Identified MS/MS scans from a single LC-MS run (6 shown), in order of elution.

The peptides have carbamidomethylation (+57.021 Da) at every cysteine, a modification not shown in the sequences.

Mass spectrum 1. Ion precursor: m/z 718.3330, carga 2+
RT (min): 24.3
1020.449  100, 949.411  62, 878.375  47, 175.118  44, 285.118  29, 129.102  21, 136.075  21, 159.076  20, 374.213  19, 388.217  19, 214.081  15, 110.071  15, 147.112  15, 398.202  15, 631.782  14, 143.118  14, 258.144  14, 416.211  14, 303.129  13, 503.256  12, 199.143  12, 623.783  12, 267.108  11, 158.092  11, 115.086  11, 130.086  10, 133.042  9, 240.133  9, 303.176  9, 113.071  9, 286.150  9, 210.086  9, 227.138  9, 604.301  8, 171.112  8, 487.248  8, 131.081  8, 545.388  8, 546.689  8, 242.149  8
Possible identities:
- ASSGIAACNTEAQR, near certain
Fragment matches: 131.081 is a(2), 133.042 is immonium C(cam), 143.118 is int(GI-CO), 158.092 is y(1)-NH3, 159.076 is b(2), 171.112 is int(GI), 175.118 is y(1), 240.133 is int(SGI-H2O), 242.149 is int(GIA), 258.144 is int(SGI), 285.118 is b(4)-H2O, 286.150 is y(2)-NH3, 303.129 is b(4), 303.176 is y(2), 374.213 is y(3), 388.217 is a(5), 398.202 is b(5)-H2O, 416.211 is b(5), 487.248 is b(6), 503.256 is y(4), 604.301 is y(5), 878.375 is y(7), 949.411 is y(8), 1020.449 is y(9)

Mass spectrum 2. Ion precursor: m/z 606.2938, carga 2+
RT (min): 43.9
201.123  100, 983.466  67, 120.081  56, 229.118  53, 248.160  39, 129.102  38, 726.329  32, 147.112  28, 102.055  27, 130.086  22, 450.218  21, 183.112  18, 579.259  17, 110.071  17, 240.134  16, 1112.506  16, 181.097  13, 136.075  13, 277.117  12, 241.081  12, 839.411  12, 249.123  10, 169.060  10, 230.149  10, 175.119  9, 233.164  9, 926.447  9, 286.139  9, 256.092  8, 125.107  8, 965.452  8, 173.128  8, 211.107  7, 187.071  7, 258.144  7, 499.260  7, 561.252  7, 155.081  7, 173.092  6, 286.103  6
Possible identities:
- VEGSLFESDTK, near certain
Fragment matches: 102.055 is immonium E, 120.081 is immonium F, 129.102 is y(1)-H2O, 130.086 is y(1)-NH3, 147.112 is y(1), 169.060 is int(EG-H2O), 187.071 is int(EG), 201.123 is a(2), 211.107 is b(2)-H2O, 229.118 is b(2), 230.149 is y(2)-H2O, 248.160 is y(2), 249.123 is int(FE-CO), 258.144 is a(3), 277.117 is int(FE), 286.139 is b(3), 450.218 is y(4), 561.252 is y(5)-H2O, 579.259 is y(5), 726.329 is y(6), 839.411 is y(7), 926.447 is y(8), 965.452 is y(9)-H2O, 983.466 is y(9), 1112.506 is y(10)

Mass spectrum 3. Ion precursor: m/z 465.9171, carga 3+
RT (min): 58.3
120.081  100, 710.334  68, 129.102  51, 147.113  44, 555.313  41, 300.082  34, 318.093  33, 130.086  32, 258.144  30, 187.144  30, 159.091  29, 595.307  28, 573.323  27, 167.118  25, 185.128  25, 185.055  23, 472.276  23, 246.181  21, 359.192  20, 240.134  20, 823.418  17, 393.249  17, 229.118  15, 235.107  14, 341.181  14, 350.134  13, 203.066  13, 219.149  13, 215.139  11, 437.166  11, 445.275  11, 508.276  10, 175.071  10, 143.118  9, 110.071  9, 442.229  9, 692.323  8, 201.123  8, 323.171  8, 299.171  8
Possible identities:
- KETLTLDSDFVK, near certain
Fragment matches: 120.081 is immonium F, 129.102 is y(1)-H2O, 130.086 is y(1)-NH3, 147.113 is y(1), 175.071 is int(DS-CO), 185.055 is int(DS-H2O), 187.144 is int(TL-CO), 201.123 is int(LD-CO), 203.066 is int(DS), 215.139 is int(TL), 229.118 is int(LD), 240.134 is b(2)-H2O, 246.181 is y(2), 258.144 is b(2), 300.082 is int(DSD-H2O), 318.093 is int(DSD), 341.181 is b(3)-H2O, 350.134 is int(SDF), 359.192 is b(3), 393.249 is y(3), 472.276 is b(4), 508.276 is y(4), 555.313 is b(5)-H2O, 573.323 is b(5), 595.307 is y(5), 692.323 is y(6)-H2O, 710.334 is y(6), 823.418 is y(7)

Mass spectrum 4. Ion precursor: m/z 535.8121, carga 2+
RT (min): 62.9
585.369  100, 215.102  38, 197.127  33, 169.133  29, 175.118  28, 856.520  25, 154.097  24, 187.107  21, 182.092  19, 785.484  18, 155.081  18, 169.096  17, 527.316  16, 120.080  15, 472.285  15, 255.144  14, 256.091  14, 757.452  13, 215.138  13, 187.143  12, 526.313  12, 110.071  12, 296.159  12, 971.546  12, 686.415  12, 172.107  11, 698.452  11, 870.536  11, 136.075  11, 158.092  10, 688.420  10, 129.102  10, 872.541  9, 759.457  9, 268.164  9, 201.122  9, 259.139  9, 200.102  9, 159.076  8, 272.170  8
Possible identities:
- VDASLPVLTR, near certain
Fragment matches: 158.092 is y(1)-NH3, 175.118 is y(1), 187.107 is a(2), 215.102 is b(2), 259.139 is y(2)-NH3, 585.369 is y(5), 698.452 is y(6), 785.484 is y(7), 856.520 is y(8), 971.546 is y(9)

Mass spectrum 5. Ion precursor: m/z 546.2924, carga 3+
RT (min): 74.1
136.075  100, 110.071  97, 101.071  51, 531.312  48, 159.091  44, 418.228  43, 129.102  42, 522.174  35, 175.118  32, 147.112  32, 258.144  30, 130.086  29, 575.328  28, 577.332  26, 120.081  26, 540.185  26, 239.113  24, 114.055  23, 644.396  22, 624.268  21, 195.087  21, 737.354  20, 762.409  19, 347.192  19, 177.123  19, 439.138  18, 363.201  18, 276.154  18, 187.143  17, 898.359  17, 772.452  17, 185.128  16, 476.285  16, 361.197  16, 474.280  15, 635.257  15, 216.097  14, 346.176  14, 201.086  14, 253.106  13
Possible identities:
- [Acetyl]-ASQTHGIQQLLAAEK, near certain
Fragment matches: 101.071 is immonium Q, 110.071 is immonium H, 114.055 is b(1), 129.102 is y(1)-H2O, 130.086 is y(1)-NH3, 147.112 is y(1), 185.128 is int(LA), 195.087 is int(HG), 201.086 is b(2), 216.097 is int(SQ), 239.113 is int(TH), 258.144 is y(2)-H2O, 276.154 is y(2), 347.192 is y(3), 418.228 is y(4), 531.312 is y(5), 624.268 is b(6), 644.396 is y(6), 737.354 is b(7), 762.409 is y(14) 2+, 772.452 is y(7)

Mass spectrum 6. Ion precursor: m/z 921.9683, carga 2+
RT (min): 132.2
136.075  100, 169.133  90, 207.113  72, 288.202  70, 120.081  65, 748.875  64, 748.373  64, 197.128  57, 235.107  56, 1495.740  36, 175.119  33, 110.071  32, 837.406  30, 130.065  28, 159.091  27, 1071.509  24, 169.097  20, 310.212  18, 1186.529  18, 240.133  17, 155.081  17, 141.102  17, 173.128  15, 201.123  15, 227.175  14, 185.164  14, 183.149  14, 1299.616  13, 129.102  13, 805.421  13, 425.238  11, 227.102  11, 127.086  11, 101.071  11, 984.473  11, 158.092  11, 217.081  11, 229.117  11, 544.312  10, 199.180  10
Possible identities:
- AYIPVIDSFGFETDLR, near certain
Fragment matches: 120.081 is immonium F, 136.075 is immonium Y, 158.092 is y(1)-NH3, 169.133 is int(PV-CO), 175.119 is y(1), 197.128 is int(PV), 201.123 is int(ID-CO), 207.113 is a(2), 217.081 is int(TD), 229.117 is int(ID), 235.107 is b(2), 288.202 is y(2), 310.212 is int(IPV), 425.238 is int(PVID), 544.312 is b(5), 748.373 is y(13) 2+, 748.875 is y(13) 2+ 13C, 837.406 is y(7), 984.473 is y(8), 1071.509 is y(9), 1186.529 is y(10), 1299.616 is y(11), 1495.740 is y(13)

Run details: The sample material stems from Brugia malayi. Sample conditions: material: microfilariae; time: microfilariae; treatment: PNGase F deglycosylation in 18O water; extract: total tryptic peptides (no enrichment). Enzyme used for proteolysis: trypsin. Data were collected with HCD fragmentation on Q Exactive.